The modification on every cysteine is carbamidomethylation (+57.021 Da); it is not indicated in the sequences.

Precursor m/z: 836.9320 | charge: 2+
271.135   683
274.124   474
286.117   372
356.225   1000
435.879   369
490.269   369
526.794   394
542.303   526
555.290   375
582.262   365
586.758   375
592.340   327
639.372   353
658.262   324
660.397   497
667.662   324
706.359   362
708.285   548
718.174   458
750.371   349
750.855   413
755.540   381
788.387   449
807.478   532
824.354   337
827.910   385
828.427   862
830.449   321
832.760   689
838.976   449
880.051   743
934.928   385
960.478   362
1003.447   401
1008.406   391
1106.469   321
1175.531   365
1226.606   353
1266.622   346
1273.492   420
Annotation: no ion series assigned
Best candidate: no confident match

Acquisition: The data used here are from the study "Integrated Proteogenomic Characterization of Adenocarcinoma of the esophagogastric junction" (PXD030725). The sample material stems from Homo sapiens. Sample details: material: esophagogastric junction tissue. The proteins were cleaved with trypsin. MS instrument: autoflex.